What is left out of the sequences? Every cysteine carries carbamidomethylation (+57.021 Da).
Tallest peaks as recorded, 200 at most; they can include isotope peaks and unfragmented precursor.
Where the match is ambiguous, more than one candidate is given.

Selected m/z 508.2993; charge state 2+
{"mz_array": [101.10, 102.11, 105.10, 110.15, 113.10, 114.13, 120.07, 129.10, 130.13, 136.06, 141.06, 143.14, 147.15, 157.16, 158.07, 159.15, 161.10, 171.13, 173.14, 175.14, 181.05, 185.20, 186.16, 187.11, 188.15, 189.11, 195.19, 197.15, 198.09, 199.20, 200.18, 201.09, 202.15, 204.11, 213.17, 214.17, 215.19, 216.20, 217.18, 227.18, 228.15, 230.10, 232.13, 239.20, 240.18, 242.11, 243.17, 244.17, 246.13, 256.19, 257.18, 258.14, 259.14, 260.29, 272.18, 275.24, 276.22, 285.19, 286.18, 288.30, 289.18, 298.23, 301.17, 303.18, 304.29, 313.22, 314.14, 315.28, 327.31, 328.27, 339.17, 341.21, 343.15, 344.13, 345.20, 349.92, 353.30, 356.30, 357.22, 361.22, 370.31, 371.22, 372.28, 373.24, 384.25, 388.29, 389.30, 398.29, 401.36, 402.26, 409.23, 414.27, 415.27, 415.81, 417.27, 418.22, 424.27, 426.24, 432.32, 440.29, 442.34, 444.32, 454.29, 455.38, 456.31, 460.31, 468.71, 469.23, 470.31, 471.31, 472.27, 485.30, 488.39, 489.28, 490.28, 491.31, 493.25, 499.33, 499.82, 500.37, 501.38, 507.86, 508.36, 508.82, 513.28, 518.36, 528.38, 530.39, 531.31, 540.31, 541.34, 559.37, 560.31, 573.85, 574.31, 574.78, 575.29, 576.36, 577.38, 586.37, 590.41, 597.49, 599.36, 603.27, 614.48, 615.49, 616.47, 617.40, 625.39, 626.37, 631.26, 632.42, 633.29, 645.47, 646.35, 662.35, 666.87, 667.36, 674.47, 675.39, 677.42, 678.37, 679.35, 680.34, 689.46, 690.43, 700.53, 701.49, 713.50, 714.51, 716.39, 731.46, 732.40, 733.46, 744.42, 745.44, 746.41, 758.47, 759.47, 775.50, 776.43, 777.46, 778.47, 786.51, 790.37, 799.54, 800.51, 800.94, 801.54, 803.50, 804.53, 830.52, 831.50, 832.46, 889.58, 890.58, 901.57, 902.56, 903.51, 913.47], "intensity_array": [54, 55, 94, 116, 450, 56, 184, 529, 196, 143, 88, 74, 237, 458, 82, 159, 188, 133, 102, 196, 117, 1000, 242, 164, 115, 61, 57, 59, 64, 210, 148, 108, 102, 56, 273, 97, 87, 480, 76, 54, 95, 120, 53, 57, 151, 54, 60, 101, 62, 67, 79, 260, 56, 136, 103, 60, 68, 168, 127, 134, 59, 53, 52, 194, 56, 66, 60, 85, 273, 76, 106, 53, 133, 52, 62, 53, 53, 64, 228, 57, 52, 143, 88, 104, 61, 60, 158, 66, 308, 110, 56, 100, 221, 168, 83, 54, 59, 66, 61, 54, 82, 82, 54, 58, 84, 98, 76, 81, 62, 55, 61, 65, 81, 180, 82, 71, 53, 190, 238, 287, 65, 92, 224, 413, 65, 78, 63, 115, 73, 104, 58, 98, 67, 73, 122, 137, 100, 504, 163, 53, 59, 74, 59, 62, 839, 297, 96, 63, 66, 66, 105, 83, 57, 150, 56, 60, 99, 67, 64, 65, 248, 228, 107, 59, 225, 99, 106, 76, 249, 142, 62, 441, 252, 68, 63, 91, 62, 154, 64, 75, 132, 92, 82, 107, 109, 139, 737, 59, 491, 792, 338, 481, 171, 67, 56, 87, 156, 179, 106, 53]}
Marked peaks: y1-H2O 157.16; y1 175.14; b2-NH3 199.20; b2 216.20; a3 275.24; b3-H2O 285.19; y2 288.30; b3 303.18; y3 401.36; y4 500.37; y4 13C 501.38; y5 614.48; y5 13C 615.49; y6 713.50; y6 13C 714.51; y7 800.51
Possible identities:
* TNSVNVILR	secure
Modifications: none
Elemental formula: C43H78N14O14
Monoisotopic mass: 1014.5822 Da
Intensity explained: 17%
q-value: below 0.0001
Source protein: Uncharacterized protein (Nmar_1778, A9A3X4)
Location: 176-184

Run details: The specimen is from Nitrosopumilus maritimus SCM1. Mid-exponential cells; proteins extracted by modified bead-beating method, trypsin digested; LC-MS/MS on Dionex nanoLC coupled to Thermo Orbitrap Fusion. Sample details: strain: SCM1; material: whole cells; medium: trace metal clean medium with 1 mM ammonia. Digestion was done with trypsin. Recorded on Orbitrap Fusion. Fragments were measured at unit resolution, so match them within 0.5 m/z.